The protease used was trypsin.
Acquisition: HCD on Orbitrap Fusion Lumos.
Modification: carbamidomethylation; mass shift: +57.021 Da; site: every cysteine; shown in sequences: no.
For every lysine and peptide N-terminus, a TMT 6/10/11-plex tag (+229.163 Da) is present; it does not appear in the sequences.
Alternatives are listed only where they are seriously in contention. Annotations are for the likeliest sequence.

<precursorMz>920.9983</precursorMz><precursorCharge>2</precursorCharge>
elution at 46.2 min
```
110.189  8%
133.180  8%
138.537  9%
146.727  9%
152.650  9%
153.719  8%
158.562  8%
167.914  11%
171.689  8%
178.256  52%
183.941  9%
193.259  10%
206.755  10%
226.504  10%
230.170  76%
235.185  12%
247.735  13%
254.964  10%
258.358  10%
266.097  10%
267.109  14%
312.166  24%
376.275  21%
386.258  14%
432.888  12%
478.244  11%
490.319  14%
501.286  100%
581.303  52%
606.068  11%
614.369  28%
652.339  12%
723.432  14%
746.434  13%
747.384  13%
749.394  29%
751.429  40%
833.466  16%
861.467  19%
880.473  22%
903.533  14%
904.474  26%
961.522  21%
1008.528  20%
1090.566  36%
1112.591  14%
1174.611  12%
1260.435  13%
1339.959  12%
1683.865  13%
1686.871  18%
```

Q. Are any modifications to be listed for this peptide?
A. No, there is none to report.

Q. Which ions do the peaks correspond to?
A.
y1	376.275
y2	490.319
y4	746.434
y5	833.466
y6	961.522
y7	1090.566
b2	386.258
b3	501.286
b4	614.369
b5	751.429
b6	880.473
b7	1008.528
a5	723.432
whole tag	230.170

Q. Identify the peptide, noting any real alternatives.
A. GVDLHEQSQQNK
Assignment confidence: 0.99